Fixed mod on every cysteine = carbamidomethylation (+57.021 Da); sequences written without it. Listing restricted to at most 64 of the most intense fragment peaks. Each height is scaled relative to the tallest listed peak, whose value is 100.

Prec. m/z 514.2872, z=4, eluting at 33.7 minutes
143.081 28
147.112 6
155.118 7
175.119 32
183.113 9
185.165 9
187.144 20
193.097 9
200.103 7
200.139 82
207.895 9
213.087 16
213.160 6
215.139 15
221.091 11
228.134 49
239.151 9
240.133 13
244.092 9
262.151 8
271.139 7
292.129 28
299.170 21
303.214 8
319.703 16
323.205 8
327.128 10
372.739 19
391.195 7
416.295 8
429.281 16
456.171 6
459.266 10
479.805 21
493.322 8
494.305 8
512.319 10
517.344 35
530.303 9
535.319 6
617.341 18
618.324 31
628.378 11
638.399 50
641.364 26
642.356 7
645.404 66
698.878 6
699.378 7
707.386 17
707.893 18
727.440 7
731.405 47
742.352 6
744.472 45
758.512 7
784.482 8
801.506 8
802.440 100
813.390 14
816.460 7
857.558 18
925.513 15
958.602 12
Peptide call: AAQKLEPDNETLVQTLKR
Probability correct: 99%
Theoretical neutral mass: 2053.1168 Da
Share of listed intensity explained: 57%
Observed mass: 2053.120 Da
Explained peaks:
143.081 28 b(2)
147.112 6 none
155.118 7 none
175.119 32 y(1)
183.113 9 none
185.165 9 internal LV-CO
187.144 20 internal TL-CO
193.097 9 none
200.103 7 internal AQ
200.139 82 y(3)-NH3++
207.895 9 none
213.087 16 internal PD
213.160 6 internal LV
215.139 15 internal TL
221.091 11 none
228.134 49 internal VQ
239.151 9 none
240.133 13 none
244.092 9 internal NE
262.151 8 none
271.139 7 b(3)
292.129 28 none
299.170 21 none
303.214 8 y(2)
319.703 16 none
323.205 8 y(5)++
327.128 10 internal PDN
372.739 19 y(6)++
391.195 7 none
416.295 8 y(3)
429.281 16 y(7)++
456.171 6 internal EPDN
459.266 10 none
479.805 21 y(8)++
493.322 8 none
494.305 8 b(5)-H2O
512.319 10 b(5)
517.344 35 y(4)
530.303 9 none
535.319 6 y(9)-H2O++
617.341 18 none
618.324 31 none
628.378 11 y(5)-NH3
638.399 50 none
641.364 26 b(6)
642.356 7 none
645.404 66 y(5)
698.878 6 y(12)-NH3++
699.378 7 y(12)-NH3++ M+1
707.386 17 y(12)++
707.893 18 y(12)++ M+1
727.440 7 y(6)-NH3
731.405 47 none
742.352 6 none
744.472 45 y(6)
758.512 7 none
784.482 8 none
801.506 8 none
802.440 100 none
813.390 14 none
816.460 7 none
857.558 18 y(7)
925.513 15 none
958.602 12 y(8)

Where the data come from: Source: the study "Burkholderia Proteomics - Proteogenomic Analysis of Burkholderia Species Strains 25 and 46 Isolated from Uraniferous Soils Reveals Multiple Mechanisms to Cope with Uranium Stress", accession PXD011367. Sample: Burkholderia sp. H5.7(2011). Sample conditions: strain: SRS-46; genome: SAMN08567954; material: cells; treatment: uranyl nitrate; dose: 1000 µM uranium; time: 1 day; medium: 4 M medium with 0.04% yeast extract. Digest: trypsin. Acquisition was done on Q Exactive.